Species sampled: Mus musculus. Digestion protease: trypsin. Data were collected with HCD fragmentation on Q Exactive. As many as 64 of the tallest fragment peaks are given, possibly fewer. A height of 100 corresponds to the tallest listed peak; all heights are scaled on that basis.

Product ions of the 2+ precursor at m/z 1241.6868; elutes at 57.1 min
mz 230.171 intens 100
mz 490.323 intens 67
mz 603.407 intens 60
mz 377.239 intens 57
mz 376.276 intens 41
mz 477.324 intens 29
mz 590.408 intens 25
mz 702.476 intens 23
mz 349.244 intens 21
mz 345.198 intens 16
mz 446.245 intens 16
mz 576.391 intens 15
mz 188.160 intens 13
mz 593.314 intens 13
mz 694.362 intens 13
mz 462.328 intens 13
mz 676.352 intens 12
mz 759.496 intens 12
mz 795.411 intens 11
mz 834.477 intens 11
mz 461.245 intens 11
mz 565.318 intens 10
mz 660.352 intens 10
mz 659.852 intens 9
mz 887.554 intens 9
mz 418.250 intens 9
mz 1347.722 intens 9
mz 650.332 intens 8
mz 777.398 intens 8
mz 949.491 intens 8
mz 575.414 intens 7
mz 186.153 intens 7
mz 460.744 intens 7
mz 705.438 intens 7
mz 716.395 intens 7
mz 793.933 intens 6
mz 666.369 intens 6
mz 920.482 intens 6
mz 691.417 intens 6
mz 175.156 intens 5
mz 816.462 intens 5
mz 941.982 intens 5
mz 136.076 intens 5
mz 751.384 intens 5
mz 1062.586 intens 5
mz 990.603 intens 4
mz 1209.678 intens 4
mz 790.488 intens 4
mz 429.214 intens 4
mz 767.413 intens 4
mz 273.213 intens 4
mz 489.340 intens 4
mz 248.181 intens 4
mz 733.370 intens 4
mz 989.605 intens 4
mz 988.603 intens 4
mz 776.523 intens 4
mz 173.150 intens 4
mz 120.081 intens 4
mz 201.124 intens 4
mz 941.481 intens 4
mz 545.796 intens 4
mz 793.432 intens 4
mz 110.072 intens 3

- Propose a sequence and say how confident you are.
  (tmt)-FLLVGQTM(ox)PTSLDEDLTK(tmt)
Confidence in the match: confident, 99%

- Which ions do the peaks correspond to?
  F immonium 120.081; internal SL 201.124; intact tag 230.171; a1 349.244; y1 376.276; b1 377.239; a2 462.328; y2 477.324; b2 490.323; a3 575.414; y3 590.408; b3 603.407; b4 702.476; y4 705.438; b5 759.496; y5-18 816.462; y5 834.477; b6 887.554; b7 988.603; b7 M+1 989.605; b7 M+2 990.603; y7 1062.586; p-64^2+ 1209.678; y10 1347.722

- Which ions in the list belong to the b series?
  b1, b2, b3, b4, b5, b6 and b7.

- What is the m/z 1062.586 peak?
  mz=1062.586; ion=y7; description=the last 7 residues (LDEDLTK), charge 1+

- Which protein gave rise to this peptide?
  Ubiquitin carboxyl-terminal hydrolase 24 (Usp24, B1AY13), residues 1242 to 1259.

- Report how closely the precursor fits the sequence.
  The error is +6.0 ppm relative to the theoretical m/z of 1241.6794.